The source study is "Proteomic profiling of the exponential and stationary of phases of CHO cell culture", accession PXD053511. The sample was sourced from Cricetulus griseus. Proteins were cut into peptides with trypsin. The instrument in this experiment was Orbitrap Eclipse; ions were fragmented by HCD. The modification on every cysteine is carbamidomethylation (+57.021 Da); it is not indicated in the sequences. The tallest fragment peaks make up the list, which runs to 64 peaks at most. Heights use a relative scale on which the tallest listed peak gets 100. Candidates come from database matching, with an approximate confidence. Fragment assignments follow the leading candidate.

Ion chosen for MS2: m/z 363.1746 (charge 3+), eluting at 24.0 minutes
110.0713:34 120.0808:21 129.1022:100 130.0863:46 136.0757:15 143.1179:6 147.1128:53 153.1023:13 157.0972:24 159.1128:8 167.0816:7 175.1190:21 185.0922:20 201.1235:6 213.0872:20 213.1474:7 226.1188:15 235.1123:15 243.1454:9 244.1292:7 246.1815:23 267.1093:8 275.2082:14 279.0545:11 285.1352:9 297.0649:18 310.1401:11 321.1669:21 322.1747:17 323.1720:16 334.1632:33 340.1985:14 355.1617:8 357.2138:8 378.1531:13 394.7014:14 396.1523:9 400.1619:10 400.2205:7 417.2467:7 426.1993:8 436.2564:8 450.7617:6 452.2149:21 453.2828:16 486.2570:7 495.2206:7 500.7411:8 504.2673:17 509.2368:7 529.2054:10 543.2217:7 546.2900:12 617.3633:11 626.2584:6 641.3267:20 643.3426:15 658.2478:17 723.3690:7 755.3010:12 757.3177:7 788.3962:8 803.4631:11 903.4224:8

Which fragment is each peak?
147.1128: y1 +K
246.1815: y2 +V
504.2673: y4 +EE
641.3267: y5 +H
321.1669: y5++
788.3962: y6 +F
394.7014: y6++
903.4224: y7 +D
452.2149: y7++
500.7411: y8++ +P
334.1632: y8+++
185.0922: b2 +SP
129.1022: y1-H2O
130.0863: y1-NH3
357.2138: y3-H2O
486.2570: y4-H2O
167.0816: b2-H2O
157.0972: a2
396.1523: int. HEE
400.1619: int. DFH
495.2206: int. HEEV
529.2054: int. DFHE
543.2217: int. FHEE
626.2584: int. PDFHE
755.3010: int. PDFHEE
110.0713: imm H
120.0808: imm F

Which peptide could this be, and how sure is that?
{"SPDFHEEVK": 0.99}
Probable co-eluting peptide: KNPLPPSVGVADKK (4+), giving b2 243.1454, y2 275.2082, b3 340.1985, b4 453.2828, y6 617.3633, y8 803.4631